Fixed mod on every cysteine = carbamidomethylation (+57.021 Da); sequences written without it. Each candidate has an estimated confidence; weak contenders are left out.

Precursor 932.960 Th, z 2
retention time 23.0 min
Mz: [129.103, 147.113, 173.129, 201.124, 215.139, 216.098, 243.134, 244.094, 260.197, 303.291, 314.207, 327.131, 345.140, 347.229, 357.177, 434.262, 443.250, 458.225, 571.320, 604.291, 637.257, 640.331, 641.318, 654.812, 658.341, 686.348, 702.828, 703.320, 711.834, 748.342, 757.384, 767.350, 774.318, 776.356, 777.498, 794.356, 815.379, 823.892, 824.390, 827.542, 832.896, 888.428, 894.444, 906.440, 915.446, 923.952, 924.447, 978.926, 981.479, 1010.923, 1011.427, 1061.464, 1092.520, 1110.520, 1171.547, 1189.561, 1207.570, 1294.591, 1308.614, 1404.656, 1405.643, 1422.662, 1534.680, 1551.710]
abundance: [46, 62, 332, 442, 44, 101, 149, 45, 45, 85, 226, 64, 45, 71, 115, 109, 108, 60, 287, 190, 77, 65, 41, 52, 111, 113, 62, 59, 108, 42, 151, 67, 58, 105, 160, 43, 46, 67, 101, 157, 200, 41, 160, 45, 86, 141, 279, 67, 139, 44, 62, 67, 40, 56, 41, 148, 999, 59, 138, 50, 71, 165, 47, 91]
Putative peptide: SILENTPESHADHSSLK (prob. 99%)
Molecular formula: C78H125N23O30
Bond coverage: 15 of 16
Measured neutral mass: 1863.905 Da
Residues the ladder does not order: S1-I2
Fragment ions:
y(1)-H2O+	129.10
y(1)+	147.11
a(2)+	173.13
b(2)+	201.12
internal-LE-CO	215.14
internal-NT	216.10
internal-LE	243.13
internal-EN	244.09
y(2)+	260.20
b(3)+	314.21
internal-ENT-H2O	327.13
internal-ENT	345.14
y(3)+	347.23
internal-LEN	357.18
y(4)+	434.26
b(4)+	443.25
internal-LENT	458.23
y(5)+	571.32
y(11)++	604.29
internal-PESHAD	637.26
b(6)-H2O+	640.33
b(6)-NH3+	641.32
y(12)++	654.81
b(6)+	658.34
y(6)+	686.35
y(13)-H2O++	702.83
y(13)-NH3++	703.32
y(13)++	711.83
y(7)+	757.38
y(14)-H2O++	767.35
y(14)++	776.36
b(15)-H2O++	794.36
y(15)-H2O++	823.89
y(15)-NH3++	824.39
y(15)++	832.90
y(8)+	894.44
precursor-H2O++	923.95
precursor-NH3++	924.45
y(9)+	981.48
y(10)+	1110.52
y(11)-H2O+	1189.56
y(11)+	1207.57
b(12)+	1294.59
y(12)+	1308.61
y(13)-H2O+	1404.66
y(13)-NH3+	1405.64
y(13)+	1422.66
y(14)-NH3+	1534.68
y(14)+	1551.71

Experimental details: organism=Homo sapiens. Sample conditions: strain: HEK293; material: cells; extract: total proteome; method: SILAC labelling; fraction: 12. Proteins were subjected to digestion with trypsin. Fragmented using HCD.